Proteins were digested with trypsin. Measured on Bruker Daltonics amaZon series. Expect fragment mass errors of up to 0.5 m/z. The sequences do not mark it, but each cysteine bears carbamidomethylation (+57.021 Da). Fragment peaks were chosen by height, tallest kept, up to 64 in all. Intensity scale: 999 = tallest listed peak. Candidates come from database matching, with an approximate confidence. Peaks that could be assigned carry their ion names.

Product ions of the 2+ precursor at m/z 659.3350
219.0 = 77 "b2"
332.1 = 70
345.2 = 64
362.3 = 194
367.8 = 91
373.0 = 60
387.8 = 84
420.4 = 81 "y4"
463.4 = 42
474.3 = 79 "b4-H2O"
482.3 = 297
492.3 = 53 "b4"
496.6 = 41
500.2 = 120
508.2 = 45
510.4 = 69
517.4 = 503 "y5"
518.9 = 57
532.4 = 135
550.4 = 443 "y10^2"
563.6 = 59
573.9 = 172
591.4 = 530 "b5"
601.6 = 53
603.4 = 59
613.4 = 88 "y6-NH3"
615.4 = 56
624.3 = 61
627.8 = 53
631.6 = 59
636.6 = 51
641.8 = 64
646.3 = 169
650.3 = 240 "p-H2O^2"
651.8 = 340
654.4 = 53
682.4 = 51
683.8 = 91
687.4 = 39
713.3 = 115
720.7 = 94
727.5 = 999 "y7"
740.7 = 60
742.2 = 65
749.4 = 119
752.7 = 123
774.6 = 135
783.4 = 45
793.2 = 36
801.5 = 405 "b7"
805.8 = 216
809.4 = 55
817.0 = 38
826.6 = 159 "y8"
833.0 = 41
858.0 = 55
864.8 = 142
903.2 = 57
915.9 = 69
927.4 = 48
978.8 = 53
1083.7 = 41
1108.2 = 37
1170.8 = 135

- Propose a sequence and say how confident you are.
  SMLCVPIPSGEK
Posterior probability: 99%
Lower-ranked matches: none found

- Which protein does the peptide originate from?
  GAF sensor domain-containing protein (dnl_32670, A0A975B8W6), residues 276 to 287.